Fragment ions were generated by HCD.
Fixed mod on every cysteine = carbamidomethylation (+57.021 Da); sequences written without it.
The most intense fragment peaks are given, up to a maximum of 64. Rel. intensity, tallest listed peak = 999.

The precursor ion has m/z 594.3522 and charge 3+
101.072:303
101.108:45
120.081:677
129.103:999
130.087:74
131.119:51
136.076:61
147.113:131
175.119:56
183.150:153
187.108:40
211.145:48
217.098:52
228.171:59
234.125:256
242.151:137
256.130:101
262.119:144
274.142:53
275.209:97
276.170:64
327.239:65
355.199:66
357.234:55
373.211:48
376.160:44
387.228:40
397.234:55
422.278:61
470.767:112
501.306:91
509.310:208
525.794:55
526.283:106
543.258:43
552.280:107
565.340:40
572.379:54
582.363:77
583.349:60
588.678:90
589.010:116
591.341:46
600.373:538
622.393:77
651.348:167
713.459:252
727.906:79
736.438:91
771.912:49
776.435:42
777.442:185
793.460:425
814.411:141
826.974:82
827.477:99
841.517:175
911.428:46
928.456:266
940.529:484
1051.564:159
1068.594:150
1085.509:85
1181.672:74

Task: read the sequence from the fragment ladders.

The precursor at m/z 594.3522, charge 3+, has a neutral mass of 1780.035 Da.

y series, read from the C-terminus, starting from water plus a proton (19.018):
y1 147.113: +128.095 = K
y2 275.209: +128.096 = K
y3 422.278: +147.069 = F
y4 509.310: +87.032 = S
y5 622.393: +113.083 = L/I
y6 736.438: +114.045 = N
y7 793.460: +57.022 = G
y8 940.529: +147.069 = F
y9 1068.594: +128.065 = Q
y10 1181.672: +113.078 = L/I
Taking the last y ion from MH+ leaves 599.37 = a gap, not read here

b-ion ladder, read starting at the N-terminus, from a single proton (1.007):
b2 228.171: +227.164 = possibly K + V
b3 327.239: +99.068 = V
b5 501.306: +174.067 = tentatively S + S
b6 600.373: +99.067 = V
b7 713.459: +113.086 = L/I
b8 841.517: +128.058 = Q

Result: <227.164>V<174.067>VLQFGNLSFKK, incomplete where a mass is shown. L stands for leucine or isoleucine, which have the same mass.

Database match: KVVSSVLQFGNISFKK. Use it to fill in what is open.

The gap of 227.164 is KV, calculated 227.163.
The gap of 174.067 is SS, calculated 174.064.
Total: 1780.025 Da calculated, 1780.035 Da from the precursor.

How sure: 99%
Peak identities: y1-18 (129.103) | immonium F (120.081) | b6 (600.373) | y8 (940.529) | y7 (793.460) | immonium Q (101.072) | b7 (713.459) | y4 (509.310) | y14^2+ (777.442) | b8 (841.517) | y9-17 (1051.564) | y9 (1068.594) | b5-18^2+ (242.151) | y1 (147.113) | precursor-17^3+ iso1 (589.010) | y8^2+ (470.767) | y9-17^2+ (526.283) | int VSS-18 (256.130) | y15^2+ iso1 (827.477) | y2 (275.209) | y6 (736.438) | b5 (501.306) | precursor-17^3+ (588.678) | y15^2+ (826.974) | y13^2+ (727.906) | y5 (622.393) | b6-18 (582.363) | y10 (1181.672) | y1-17 (130.087) | b3 (327.239) | int FK (276.170) | y3 (422.278) | b6-17 (583.349) | b2 (228.171) | b7^2+ (357.234) | y7^2+ (397.234) | y9-18^2+ (525.794) | a6 (572.379) | int VSS (274.142) | int VVSS (373.211) | b2-17 (211.145) | y10^2+ (591.341) | a1 (101.108) | y7-17 (776.435) | int VS (187.108) | int SSVL (387.228)